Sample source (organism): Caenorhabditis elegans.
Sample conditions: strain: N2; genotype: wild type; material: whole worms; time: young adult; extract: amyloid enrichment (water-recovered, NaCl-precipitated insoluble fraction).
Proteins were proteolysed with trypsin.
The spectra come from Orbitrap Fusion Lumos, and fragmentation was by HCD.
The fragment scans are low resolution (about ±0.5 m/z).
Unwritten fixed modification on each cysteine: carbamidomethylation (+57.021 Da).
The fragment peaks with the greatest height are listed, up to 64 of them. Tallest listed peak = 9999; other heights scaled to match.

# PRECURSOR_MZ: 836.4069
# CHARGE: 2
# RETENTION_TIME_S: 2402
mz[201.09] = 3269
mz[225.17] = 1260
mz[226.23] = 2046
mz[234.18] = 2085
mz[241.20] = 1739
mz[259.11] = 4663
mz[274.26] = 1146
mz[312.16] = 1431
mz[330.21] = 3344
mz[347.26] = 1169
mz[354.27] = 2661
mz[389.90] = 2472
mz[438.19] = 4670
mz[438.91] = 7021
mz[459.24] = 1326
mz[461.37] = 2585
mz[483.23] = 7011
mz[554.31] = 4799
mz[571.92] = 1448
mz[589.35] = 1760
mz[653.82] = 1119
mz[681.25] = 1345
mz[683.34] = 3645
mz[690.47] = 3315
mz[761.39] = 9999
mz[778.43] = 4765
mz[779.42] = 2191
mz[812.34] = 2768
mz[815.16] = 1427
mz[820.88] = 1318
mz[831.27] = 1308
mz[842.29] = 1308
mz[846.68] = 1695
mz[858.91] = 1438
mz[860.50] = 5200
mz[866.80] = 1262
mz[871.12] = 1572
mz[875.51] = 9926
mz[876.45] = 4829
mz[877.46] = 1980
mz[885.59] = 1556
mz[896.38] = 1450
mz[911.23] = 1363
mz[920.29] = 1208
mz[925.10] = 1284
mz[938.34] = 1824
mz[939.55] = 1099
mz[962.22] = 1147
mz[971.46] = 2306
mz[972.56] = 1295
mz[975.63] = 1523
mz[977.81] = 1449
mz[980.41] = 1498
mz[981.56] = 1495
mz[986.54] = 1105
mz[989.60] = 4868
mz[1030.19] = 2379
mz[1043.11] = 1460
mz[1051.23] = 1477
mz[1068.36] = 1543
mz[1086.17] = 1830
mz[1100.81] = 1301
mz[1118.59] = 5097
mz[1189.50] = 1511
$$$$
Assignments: y2 (234.18); y3 (347.26); y4 (461.37); y5 (589.35); y6 (690.47); y7 (761.39); y8 (860.50); y9 (989.60); y10 (1118.59); y11 (1189.50); b2 (225.17); b3 (354.27); b4 (483.23); b5 (554.31); b6 (683.34); b7 (812.34); y3-NH3 (330.21)
Interpretation: [-17.0265]-QIEEAEEVATQNLSK - 0.99
Mods: cyclisation to pyroglutamate on the N-terminus
Formula: C70H114N18O29
Explained intensity: 39%
Bonds covered: 12 of 14
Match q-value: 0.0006
Protein match: Myosin-1 (myo-1, P02567)
Location: 1888-1902
Stretches of unproven order: Q1-I2, S14-K15